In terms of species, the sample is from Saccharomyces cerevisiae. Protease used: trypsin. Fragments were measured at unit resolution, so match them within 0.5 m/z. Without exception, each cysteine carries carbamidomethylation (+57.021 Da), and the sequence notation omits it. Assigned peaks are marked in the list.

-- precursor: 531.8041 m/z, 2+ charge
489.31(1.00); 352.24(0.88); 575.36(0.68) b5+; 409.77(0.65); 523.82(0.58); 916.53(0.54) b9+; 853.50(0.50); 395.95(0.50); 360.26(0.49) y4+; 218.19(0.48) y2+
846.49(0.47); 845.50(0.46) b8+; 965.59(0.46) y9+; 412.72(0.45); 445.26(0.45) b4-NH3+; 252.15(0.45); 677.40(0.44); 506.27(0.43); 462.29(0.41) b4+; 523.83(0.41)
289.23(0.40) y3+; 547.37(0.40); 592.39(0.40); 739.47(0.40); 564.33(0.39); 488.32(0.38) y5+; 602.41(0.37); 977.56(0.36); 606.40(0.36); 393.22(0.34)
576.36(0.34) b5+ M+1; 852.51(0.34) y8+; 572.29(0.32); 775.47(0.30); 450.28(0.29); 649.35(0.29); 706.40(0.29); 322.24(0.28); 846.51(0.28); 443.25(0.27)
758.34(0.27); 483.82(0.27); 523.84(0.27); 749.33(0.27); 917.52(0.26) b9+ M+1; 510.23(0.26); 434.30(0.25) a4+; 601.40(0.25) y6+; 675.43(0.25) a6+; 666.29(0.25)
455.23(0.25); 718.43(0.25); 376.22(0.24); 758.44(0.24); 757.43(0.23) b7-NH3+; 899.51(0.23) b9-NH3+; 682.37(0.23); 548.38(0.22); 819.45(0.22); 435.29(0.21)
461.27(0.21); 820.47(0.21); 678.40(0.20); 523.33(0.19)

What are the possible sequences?
PLNHLQAAAK (99%)

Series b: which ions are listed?
b4, b5, b8 and b9.

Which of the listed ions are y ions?
y2, y3, y4, y5, y6, y8 and y9.

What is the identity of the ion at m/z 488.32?
That peak, m/z 488.32, is y5+: the last 5 residues (QAAAK), charge 1+.